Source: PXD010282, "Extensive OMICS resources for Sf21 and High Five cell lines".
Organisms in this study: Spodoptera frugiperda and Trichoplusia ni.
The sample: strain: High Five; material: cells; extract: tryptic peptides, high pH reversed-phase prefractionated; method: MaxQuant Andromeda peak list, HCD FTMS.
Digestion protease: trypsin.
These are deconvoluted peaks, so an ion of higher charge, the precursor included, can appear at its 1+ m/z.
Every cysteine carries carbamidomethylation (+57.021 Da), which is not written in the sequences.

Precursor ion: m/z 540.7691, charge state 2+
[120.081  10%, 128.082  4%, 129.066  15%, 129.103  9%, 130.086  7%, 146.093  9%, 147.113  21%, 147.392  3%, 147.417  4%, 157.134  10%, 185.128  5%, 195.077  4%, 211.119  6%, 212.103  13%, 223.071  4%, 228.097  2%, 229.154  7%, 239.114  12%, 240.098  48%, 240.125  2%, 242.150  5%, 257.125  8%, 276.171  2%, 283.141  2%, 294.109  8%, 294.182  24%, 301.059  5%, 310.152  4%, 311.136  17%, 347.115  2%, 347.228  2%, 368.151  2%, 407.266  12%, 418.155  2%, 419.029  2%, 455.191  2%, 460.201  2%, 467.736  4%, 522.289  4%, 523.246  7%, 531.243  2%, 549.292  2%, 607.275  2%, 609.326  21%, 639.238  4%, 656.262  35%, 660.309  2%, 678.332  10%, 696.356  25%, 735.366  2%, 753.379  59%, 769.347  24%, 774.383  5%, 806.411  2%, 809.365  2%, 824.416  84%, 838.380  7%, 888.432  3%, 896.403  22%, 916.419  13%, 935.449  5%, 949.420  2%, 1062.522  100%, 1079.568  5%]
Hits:
1. QQAGSSDLFK (prob. 99%)
Chemical formula: C46H73N13O17 | Calculated mass: 1079.5247 Da | Intensity explained: 63% | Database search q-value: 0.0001 | Neutral mass: 1079.524 Da | Order not shown by the fragments: none
Ions assigned:
824.416: y8
753.379: y7
240.098: b2-17
656.262: b7-18
696.356: y6
769.347: b8-18
294.182: y2
609.326: y5
147.113: y1
311.136: b3-17
129.066: AG internal
916.419: b9-18
239.114: b2-18
407.266: y3
120.081: imm. F
129.103: y1-18
257.125: b2
130.086: y1-17
935.449: y9-17
467.736: y9-18(2+)
310.152: b3-18
522.289: y4
276.171: y2-18
806.411: y8-18
735.366: y7-18
455.191: b5-17